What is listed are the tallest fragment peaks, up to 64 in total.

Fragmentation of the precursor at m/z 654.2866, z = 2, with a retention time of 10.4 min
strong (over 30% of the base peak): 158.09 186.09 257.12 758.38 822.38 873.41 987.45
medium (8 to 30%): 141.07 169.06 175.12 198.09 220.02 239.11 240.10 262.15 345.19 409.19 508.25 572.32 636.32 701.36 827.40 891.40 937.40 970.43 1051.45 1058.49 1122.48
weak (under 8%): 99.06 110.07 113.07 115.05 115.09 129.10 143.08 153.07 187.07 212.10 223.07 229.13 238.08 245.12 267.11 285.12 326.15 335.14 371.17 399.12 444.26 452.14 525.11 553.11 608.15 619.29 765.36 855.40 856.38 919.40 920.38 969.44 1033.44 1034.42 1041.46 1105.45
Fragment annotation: 175.12 -> y1 +R, 262.15 -> y2 +S, 409.19 -> y3 +M(ox), 508.25 -> y4 +V, 636.32 -> y5 +Q, 765.36 -> y6 +E, 822.38 -> y7 +G, 937.40 -> y8 +N(deam), 1051.45 -> y9 +N, 1122.48 -> y10 +A, 186.09 -> b2 +NA, 257.12 -> b3 +A, 371.17 -> b4 +N, 245.12 -> y2-17, 345.19 -> y3-64, 444.26 -> y4-64, 572.32 -> y5-64, 619.29 -> y5-17, 701.36 -> y6-64, 758.38 -> y7-64, 873.41 -> y8-64, 919.40 -> y8-18, 920.38 -> y8-17, 987.45 -> y9-64, 1033.44 -> y9-18, 1034.42 -> y9-17, 1058.49 -> y10-64, 169.06 -> b2-17, 239.11 -> b3-18, 240.10 -> b3-17, 158.09 -> a2, 229.13 -> a3, 115.09 -> int. AA-28, 143.08 -> int. AA, 187.07 -> int. GE
Best candidate: NAANN(deam)GEQVM(ox)SR (99%)
Modified residues: deamidation on N5 and oxidation on M10
Intensity explained: 77%
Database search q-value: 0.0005
Protein: Knob-associated histidine-rich protein (PF3D7_0202000, Q9TY99)
Residues: 624-635
Protein's organism: Plasmodium falciparum
Measured neutral mass: 1306.559 Da

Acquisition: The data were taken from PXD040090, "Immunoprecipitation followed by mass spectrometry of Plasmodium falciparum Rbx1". The sample derives from Plasmodium falciparum 3D7. Conditions of this sample: treatment: Myc-Trap immunoprecipitation; extract: anti-Myc immunoprecipitate eluate. The protease here was trypsin. Measured on Q Exactive HF (HCD).